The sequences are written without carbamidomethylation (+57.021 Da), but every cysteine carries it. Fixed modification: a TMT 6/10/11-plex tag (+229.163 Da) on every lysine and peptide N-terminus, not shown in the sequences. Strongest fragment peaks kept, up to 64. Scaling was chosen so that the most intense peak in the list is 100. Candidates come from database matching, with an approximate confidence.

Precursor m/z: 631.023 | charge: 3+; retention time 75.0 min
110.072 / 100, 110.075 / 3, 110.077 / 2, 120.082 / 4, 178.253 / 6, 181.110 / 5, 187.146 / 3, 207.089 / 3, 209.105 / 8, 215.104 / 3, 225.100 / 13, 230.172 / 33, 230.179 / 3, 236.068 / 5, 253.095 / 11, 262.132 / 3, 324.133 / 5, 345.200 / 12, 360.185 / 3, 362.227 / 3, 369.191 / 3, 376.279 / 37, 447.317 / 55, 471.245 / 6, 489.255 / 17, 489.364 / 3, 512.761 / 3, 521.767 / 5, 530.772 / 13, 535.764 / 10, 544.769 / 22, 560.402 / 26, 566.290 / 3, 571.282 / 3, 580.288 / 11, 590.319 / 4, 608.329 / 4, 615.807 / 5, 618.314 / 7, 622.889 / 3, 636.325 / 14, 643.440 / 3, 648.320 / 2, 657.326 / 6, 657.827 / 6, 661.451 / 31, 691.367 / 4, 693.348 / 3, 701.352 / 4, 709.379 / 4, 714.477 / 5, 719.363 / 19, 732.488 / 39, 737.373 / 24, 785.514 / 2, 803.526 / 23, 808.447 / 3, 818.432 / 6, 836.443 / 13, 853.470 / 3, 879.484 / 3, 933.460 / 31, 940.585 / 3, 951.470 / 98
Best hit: no confident match

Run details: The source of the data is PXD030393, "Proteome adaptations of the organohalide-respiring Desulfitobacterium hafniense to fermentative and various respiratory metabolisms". Taxon: Desulfitobacterium hafniense DCB-2. Conditions of this sample: strain: DCB-2; material: cells; extract: OFF-Gel peptide fraction; fraction: 05. Proteolysis: trypsin. Data were collected with HCD fragmentation on Orbitrap Fusion Lumos.